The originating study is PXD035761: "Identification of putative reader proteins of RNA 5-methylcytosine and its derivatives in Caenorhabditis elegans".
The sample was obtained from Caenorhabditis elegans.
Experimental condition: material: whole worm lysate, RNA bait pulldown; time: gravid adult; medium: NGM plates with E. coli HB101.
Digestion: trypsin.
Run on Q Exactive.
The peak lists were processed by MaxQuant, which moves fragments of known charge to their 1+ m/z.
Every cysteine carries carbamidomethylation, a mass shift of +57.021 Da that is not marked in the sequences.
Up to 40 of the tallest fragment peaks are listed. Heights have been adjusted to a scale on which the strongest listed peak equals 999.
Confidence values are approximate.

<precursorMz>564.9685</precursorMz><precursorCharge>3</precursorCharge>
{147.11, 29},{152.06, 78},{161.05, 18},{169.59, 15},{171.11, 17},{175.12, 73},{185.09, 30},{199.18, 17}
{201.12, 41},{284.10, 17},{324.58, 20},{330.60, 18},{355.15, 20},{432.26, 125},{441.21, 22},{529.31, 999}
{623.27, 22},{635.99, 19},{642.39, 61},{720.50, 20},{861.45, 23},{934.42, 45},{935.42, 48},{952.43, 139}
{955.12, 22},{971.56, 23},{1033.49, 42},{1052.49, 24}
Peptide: LDQEHVETVIPSLGR (prob. 99%)
Molecular formula: C73H121N21O25; Monoisotopic mass: 1691.8842 Da; Mass error: -0.3 ppm; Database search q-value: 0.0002; Source protein: DNA/RNA-binding protein Kin17 WH-like domain-containing protein (dxbp-1, Q9XWF2); Residues: 339-353; Order not shown by the fragments: L1-H5, E7-T8, S12-G14
Marked peaks:
{147.11, 29} none,{152.06, 78} none,{161.05, 18} none,{169.59, 15} none,{171.11, 17} internal LG,{175.12, 73} y(1),{185.09, 30} internal PS,{199.18, 17} none
{201.12, 41} a(2),{284.10, 17} none,{324.58, 20} none,{330.60, 18} none,{355.15, 20} none,{432.26, 125} y(4),{441.21, 22} none,{529.31, 999} y(5)
{623.27, 22} b(5),{635.99, 19} none,{642.39, 61} y(6),{720.50, 20} none,{861.45, 23} none,{934.42, 45} b(8)-H2O,{935.42, 48} b(8)-NH3,{952.43, 139} b(8)
{955.12, 22} none,{971.56, 23} y(9),{1033.49, 42} b(9)-H2O,{1052.49, 24} none